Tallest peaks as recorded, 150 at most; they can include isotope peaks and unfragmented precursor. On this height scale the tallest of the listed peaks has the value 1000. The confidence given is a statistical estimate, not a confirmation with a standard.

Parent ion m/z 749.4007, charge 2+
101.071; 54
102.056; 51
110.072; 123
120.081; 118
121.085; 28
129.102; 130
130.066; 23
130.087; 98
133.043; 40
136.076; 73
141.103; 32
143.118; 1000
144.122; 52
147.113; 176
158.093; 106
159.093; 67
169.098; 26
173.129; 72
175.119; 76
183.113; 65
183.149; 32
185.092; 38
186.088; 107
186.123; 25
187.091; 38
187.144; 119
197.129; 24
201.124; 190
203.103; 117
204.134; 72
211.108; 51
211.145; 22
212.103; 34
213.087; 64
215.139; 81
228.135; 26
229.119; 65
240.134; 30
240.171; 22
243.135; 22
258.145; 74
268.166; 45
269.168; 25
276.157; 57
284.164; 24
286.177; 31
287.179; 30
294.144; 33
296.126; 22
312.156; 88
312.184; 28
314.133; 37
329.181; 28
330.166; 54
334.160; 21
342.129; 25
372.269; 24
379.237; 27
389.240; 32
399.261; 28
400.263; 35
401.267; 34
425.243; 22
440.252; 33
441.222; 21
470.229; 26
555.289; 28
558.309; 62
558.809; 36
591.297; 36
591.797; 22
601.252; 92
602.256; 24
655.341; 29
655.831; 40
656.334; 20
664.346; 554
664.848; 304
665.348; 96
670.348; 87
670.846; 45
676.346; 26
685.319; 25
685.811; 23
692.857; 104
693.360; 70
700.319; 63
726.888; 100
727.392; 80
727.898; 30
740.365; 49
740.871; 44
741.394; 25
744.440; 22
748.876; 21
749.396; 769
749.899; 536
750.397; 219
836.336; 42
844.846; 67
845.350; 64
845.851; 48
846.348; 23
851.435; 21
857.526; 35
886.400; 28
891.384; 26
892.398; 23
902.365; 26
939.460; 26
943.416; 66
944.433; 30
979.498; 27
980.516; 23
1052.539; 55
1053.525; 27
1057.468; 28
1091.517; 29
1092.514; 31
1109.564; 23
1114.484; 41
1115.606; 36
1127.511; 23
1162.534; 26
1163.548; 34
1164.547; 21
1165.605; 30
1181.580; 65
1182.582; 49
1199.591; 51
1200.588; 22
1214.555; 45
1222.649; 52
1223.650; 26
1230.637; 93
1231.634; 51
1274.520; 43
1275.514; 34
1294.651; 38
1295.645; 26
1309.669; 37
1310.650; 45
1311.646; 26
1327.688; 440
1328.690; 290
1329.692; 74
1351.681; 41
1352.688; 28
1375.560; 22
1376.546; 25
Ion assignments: 101.07: Imm-Q; 102.06: Imm-E; 129.10: y1-H2O; 130.09: y1-NH3; 143.12: a1; 144.12: a1 13C; 147.11: y1; 185.09: internal-PD-CO; 213.09: internal-PD; 215.14: internal-EL-CO; 240.17: a2; 243.14: internal-EL; 258.15: y2-H2O; 268.17: b2; 276.16: y2; 342.13: internal-PDE; 389.24: y3; 555.29: b9²⁺; 558.31: y9²⁺; 558.81: y9²⁺ 13C; 655.34: y11-H2O²⁺; 655.83: y11-NH3²⁺; 656.33: y11-NH3²⁺ 13C; 664.35: y11²⁺; 664.85: y11²⁺ 13C; 665.35: y11²⁺ 13C2; 676.35: b11²⁺; 740.37: internal-PDEELR; 744.44: y6; 857.53: y7; 1109.56: b9; 1115.61: y9; 1222.65: b10; 1223.65: b10 13C; 1230.64: y10; 1231.63: y10 13C; 1309.67: y11-H2O; 1310.65: y11-NH3; 1311.65: y11-NH3 13C; 1327.69: y11; 1328.69: y11 13C; 1329.69: y11 13C2; 1351.68: b11; 1352.69: b11 13C
Top candidate: (+57.02)-IPDEELRQALEK
How sure: 90%
Mods: carbamidomethylation on the N-terminus; Precursor mass error: +2.3 ppm; Share of listed intensity explained: 43%; Backbone bonds with an ion: 8 of 11; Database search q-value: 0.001; Stretches of unproven order: R7-A9

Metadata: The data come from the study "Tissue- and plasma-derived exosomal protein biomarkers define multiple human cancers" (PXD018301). The study's record names Homo sapiens and Mus musculus. Experimental condition: strain: AsPC-1 (pancreatic cancer cell line); material: exosomes from cell culture supernatant; extract: sequential ultracentrifugation, tryptic digest. The protein sample was treated with trypsin for digestion. Note that fragmentation was by HCD.